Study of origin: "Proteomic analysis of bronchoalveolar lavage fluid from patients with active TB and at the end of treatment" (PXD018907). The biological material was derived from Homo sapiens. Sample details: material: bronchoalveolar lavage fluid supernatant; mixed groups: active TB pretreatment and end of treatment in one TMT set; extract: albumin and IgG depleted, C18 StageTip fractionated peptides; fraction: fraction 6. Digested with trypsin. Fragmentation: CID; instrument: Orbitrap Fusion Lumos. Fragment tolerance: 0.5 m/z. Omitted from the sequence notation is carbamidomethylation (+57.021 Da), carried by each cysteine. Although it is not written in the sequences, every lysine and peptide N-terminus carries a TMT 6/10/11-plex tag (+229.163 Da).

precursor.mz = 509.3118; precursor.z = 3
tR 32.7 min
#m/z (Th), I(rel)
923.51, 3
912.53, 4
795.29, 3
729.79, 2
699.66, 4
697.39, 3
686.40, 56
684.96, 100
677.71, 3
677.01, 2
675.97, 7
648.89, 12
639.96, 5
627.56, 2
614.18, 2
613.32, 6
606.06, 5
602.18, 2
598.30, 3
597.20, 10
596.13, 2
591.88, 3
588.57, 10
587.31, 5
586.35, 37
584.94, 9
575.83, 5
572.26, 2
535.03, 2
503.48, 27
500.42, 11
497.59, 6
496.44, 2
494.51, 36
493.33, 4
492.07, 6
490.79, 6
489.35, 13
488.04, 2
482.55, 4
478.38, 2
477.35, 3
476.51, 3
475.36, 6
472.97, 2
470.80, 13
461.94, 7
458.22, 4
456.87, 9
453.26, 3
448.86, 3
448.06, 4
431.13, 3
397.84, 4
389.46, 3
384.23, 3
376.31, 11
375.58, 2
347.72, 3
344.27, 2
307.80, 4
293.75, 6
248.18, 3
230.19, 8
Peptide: NNRPTQPLK - 0.99
Theoretical neutral mass: 1524.9142 Da
Share of listed intensity explained: 25%
Cleavages seen: 6 of 8
Protein's organism: Homo sapiens
Termini: one end was not made by the enzyme
Residues the ladder does not order: P4-Q6
Explained peaks: 344.27 is b1 | 376.31 is y1 | 456.87 is y6++ | 458.22 is b2 | 470.80 is b6++ | 489.35 is y2 | 503.48 is precursor-H2O+++ | 586.35 is y3 or a3 | 591.88 is y8++ | 597.20 is b3-NH3 | 598.30 is b3-NH3 13C | 912.53 is y6